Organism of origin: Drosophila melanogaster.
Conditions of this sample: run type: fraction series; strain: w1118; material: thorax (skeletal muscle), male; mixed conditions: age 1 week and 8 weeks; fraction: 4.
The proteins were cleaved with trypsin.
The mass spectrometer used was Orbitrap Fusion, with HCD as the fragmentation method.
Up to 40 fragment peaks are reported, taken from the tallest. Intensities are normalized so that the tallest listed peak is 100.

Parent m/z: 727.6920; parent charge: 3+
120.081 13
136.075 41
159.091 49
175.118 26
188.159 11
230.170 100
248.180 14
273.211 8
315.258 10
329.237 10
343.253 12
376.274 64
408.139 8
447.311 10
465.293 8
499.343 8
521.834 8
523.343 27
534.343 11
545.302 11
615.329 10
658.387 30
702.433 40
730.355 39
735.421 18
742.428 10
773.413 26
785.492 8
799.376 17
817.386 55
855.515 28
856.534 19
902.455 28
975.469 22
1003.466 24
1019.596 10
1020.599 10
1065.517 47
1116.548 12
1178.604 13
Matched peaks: {"175.118": "y1", "545.302": "y4", "658.387": "y5", "773.413": "y6", "902.455": "y7", "1065.517": "y8", "1178.604": "y9", "329.237": "b1", "615.329": "b4", "730.355": "b5", "817.386": "b6", "1003.466": "b7", "1116.548": "b8", "799.376": "b6-18", "975.469": "a7", "408.139": "int(YED)", "136.075": "immonium Y", "159.091": "immonium W", "230.170": "tag ion"}
Rank 1: [+229.1629]-VNGDDSWLYEDIQLER, 0.99
Share of listed intensity explained: 62%
Bond coverage: 11 of 15
Protein's organism: Drosophila melanogaster
Residues the ladder does not order: N2-D4, Q13-E15